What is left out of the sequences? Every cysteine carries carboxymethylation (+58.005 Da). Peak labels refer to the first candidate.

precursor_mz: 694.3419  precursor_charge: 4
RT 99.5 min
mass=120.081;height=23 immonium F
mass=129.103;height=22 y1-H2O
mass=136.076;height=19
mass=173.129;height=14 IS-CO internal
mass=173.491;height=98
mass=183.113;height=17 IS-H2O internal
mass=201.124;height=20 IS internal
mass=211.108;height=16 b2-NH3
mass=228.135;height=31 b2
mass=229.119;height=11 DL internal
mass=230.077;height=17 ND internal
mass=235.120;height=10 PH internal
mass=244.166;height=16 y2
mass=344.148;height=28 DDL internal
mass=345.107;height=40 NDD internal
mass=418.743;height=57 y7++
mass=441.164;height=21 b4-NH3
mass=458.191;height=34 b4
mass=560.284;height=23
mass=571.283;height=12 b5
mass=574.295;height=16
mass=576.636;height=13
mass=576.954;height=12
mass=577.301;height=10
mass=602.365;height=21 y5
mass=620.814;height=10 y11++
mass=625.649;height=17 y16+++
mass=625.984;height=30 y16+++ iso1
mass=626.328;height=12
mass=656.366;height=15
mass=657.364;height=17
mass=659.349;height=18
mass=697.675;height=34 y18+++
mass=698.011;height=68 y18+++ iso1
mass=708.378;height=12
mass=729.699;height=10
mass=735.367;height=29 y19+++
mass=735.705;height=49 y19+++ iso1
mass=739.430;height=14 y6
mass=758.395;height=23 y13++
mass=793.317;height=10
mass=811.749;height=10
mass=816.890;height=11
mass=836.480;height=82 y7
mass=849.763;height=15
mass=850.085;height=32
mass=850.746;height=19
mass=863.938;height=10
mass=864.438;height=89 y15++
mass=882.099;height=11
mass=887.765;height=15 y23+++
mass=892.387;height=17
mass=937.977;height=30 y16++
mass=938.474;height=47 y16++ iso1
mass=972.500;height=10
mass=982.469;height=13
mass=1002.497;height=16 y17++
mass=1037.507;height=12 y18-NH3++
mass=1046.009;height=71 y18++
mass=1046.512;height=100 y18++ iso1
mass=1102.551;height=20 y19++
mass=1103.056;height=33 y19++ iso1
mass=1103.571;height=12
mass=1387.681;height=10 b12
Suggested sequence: INDDLISEFPDKFGSCVPHTTRPK - 99%
Mods: only the fixed ones
Chemical formula: C122H188N32O40S
Monoisotopic mass: 2773.3381 Da
Explained intensity: 73%
Backbone bonds with an ion: 15 of 23
Precursor neutral mass: 2773.338 Da
Stretches of unproven order: P10-D11, G14-V17, T20-R22, P23-K24

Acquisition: Taxonomy: Homo sapiens. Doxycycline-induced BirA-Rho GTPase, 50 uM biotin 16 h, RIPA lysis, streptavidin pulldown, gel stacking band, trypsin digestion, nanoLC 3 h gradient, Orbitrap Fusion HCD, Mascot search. The sample: material: immortalized podocytes, streptavidin pulldown; treatment: BioID bait Cdc42; genotype: wild type. The enzyme used for digestion was trypsin. Acquisition instrument: Orbitrap Fusion.